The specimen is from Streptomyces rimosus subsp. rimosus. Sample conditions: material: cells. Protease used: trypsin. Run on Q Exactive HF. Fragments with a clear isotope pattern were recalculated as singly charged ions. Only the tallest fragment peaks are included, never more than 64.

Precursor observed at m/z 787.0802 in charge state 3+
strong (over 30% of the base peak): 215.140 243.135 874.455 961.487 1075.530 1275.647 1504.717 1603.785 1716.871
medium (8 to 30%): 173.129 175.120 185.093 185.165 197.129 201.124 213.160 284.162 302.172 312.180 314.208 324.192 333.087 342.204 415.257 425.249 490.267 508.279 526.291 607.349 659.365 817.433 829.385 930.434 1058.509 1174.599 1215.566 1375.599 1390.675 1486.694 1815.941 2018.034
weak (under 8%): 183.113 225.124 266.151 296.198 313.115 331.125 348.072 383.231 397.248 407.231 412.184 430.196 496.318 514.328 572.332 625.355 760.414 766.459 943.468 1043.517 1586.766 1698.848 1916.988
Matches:
1. EIVTTVLVNDTVNSGGTSFLHR, probability 0.99
Molecular formula: C102H167N29O35; Error: +0.4 ppm; Matched intensity: 79%; Backbone bonds with an ion: 19 of 21; Protein: NAD-specific glutamate dehydrogenase (gdhB2, A0ABY3Z564); Position in protein: 1376-1397; Organism: Streptomyces rimosus; Neutral mass: 2358.219 Da; Stretches of unproven order: E1-I2, F19-L20
Explained peaks: 175.120 -> y1+, 312.180 -> y2+, 572.332 -> y4+, 659.365 -> y5+, 760.414 -> y6+, 817.433 -> y7+, 874.455 -> y8+, 961.487 -> y9+, 1075.530 -> y10+, 1174.599 -> y11+, 1275.647 -> y12+, 1390.675 -> y13+, 1504.717 -> y14+, 1603.785 -> y15+, 1716.871 -> y16+, 1815.941 -> y17+, 1916.988 -> y18+, 2018.034 -> y19+, 243.135 -> b2+, 342.204 -> b3+, 1058.509 -> y10-NH3+, 1586.766 -> y15-NH3+, 1698.848 -> y16-H2O+, 225.124 -> b2-H2O+, 324.192 -> b3-H2O+, 526.291 -> b5-H2O+, 625.355 -> b6-H2O+, 215.140 -> a2+, 314.208 -> a3+, 173.129 -> int VT-CO, 183.113 -> int VT-H2O, 185.165 -> int IV-CO, 201.124 -> int VT, 213.160 -> int IV, 284.162 -> int VTT-H2O, 302.172 -> int VTT, 313.115 -> int NDT-H2O, 331.125 -> int NDT, 415.257 -> int IVTT, 430.196 -> int VNDT